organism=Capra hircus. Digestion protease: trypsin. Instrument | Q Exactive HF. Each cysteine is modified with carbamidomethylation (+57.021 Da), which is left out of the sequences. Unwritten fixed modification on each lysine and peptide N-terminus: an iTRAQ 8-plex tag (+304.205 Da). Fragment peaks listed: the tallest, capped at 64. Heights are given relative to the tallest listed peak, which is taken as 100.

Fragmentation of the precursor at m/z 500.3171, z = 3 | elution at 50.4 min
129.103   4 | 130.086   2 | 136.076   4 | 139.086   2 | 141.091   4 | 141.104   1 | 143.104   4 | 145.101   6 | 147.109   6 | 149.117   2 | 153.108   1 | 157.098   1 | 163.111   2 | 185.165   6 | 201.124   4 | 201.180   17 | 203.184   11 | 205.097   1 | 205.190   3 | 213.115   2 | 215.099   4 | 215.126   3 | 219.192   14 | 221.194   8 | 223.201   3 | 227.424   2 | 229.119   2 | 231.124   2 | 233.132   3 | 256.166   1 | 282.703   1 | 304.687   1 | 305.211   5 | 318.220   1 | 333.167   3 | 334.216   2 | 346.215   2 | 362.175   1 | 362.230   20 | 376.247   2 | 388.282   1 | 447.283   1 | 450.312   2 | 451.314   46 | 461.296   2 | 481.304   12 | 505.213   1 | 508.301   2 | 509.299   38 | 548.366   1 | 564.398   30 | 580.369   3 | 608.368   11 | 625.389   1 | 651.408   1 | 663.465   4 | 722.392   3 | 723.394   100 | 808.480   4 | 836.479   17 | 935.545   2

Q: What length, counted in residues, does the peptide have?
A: 8 residues.

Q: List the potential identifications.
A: GFVDLVIK (prob. 0.99)

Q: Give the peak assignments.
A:
m/z 201.124: internal DL-CO
m/z 215.099: internal VD
m/z 229.119: internal DL
m/z 282.703: y2^2
m/z 305.211: tag ion
m/z 362.230: b1
m/z 451.314: y1
m/z 481.304: a2
m/z 509.299: b2
m/z 564.398: y2
m/z 580.369: a3
m/z 608.368: b3
m/z 663.465: y3
m/z 723.394: b4
m/z 808.480: a5
m/z 836.479: b5
m/z 935.545: b6

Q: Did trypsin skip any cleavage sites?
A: It has none.